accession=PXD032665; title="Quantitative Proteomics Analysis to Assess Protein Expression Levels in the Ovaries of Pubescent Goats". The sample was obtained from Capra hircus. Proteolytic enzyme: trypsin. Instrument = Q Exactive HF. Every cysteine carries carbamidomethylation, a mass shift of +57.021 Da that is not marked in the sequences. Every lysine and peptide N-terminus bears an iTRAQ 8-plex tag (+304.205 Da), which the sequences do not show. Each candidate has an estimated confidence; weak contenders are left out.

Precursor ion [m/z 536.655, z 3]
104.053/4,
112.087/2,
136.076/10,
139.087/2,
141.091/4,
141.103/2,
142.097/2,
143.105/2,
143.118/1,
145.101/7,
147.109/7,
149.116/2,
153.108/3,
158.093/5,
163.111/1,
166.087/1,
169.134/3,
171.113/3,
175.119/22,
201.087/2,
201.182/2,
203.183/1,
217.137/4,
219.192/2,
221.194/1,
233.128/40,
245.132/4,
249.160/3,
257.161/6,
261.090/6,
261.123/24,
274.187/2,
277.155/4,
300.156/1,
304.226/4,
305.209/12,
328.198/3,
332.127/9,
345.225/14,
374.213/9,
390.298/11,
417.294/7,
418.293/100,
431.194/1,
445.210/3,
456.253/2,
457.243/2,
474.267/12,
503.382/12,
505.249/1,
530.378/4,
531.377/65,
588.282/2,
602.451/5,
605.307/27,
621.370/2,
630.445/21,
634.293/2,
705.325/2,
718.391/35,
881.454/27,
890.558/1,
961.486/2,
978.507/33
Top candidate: LLVPYLMEAVR (confident)
Modifications: only the fixed ones | Share of listed intensity explained: 87% | Bond coverage: 10 of 10 | Measured neutral mass: 1606.943 Da | Order not shown by the fragments: none
Peak assignments:
ion	m/z
y1	175.12
y2	274.19
y3	345.23
y4	474.27
y5	605.31
y6	718.39
y7	881.45
y8	978.51
b1	418.29
b2	531.38
b3	630.45
b5	890.56
y1-NH3	158.09
y2-NH3	257.16
y3-NH3	328.20
y4-H2O	456.25
y4-NH3	457.24
y5-NH3	588.28
y8-NH3	961.49
a1	390.30
a2	503.38
a3	602.45
int. AV-CO	143.12
int. AV	171.11
int. EA	201.09
int. LM-CO	217.14
int. PY-CO	233.13
int. LM	245.13
int. YL-CO	249.16
int. ME	261.09
int. PY	261.12
int. YL	277.16
int. EAV	300.16
int. MEA	332.13
int. MEAV	431.19
int. LMEA	445.21
int. PYLM	505.25
int. PYLME	634.29
int. PYLMEA	705.33
M immonium	104.05
R-NH3 immonium	112.09
Y immonium	136.08